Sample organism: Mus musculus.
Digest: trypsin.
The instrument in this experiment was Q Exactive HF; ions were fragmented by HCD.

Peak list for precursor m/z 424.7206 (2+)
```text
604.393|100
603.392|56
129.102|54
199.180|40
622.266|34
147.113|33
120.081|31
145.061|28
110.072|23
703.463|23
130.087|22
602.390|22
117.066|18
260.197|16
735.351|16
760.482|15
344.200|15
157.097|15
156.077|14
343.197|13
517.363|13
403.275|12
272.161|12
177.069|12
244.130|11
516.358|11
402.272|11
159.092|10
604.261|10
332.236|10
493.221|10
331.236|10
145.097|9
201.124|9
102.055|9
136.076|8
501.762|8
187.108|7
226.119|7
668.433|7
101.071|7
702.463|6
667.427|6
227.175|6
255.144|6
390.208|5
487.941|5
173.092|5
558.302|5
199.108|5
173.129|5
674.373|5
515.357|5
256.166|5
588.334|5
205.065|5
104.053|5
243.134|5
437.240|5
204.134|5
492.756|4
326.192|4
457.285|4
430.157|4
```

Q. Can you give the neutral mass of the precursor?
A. It comes to 847.427 Da, via (m/z − 1.00728) × 2.

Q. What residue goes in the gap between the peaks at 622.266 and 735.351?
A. They sit 113.085 apart, and that matches leucine or isoleucine (L/I) (residue mass 113.084).

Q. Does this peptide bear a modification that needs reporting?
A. Negative.

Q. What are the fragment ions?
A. 147.11 = y1+, 493.22 = y4+, 622.27 = y5+, 735.35 = y6+, 227.18 = b2+, 129.10 = y1-H2O+, 130.09 = y1-NH3+, 604.26 = y5-H2O+, 199.18 = a2+, 102.06 = Imm-E, 159.09 = Imm-W

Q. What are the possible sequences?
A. LIECGWK - confident, 99%
Likely also present: SGVSLAALK/2 at m/z 423.26, with 145.06 = b2+, 244.13 = b3+, 260.20 = y2+, 331.24 = y3+, 402.27 = y4+, 515.36 = y5+, 602.39 = y6+